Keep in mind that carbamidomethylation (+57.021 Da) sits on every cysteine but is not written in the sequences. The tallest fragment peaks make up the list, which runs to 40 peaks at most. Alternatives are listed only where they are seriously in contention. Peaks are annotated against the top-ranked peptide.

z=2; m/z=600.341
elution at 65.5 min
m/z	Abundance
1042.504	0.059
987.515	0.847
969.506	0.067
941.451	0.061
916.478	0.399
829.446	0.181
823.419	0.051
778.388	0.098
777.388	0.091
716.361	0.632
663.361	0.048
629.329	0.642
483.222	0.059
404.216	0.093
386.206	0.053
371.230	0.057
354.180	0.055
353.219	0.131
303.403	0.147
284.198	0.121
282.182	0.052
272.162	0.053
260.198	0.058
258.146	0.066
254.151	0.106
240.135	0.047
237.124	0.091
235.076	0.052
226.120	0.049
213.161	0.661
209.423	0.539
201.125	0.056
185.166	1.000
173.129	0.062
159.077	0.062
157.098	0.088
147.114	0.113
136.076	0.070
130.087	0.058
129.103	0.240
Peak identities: 147.114 = y1 +K, 404.216 = y3 +QE, 629.329 = y5 +PQ, 716.361 = y6 +S, 829.446 = y7 +I, 916.478 = y8 +S, 987.515 = y9 +A, 213.161 = b2 +VL, 284.198 = b3 +A, 371.230 = b4 +S, 129.103 = y1-18, 130.087 = y1-17, 258.146 = y2-18, 386.206 = y3-18, 969.506 = y9-18, 353.219 = b4-18, 185.166 = a2, 159.077 = int. AS, 173.129 = int. SI-28, 201.125 = int. SI, 226.120 = int. PQ, 254.151 = int. LAS-18, 272.162 = int. LAS, 354.180 = int. PQQ, 483.222 = int. PQQE
ID: VLASISPQQEK 0.99
Modifications: none
Intensity explained: 79%
Backbone bonds with an ion: 7 of 10
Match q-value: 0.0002
Protein's organism: Drosophila melanogaster
Termini: one end was not made by the enzyme

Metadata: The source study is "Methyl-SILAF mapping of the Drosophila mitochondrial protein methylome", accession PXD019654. Species: Drosophila melanogaster. The protease used was trypsin. Tandem mass spectra were obtained by HCD.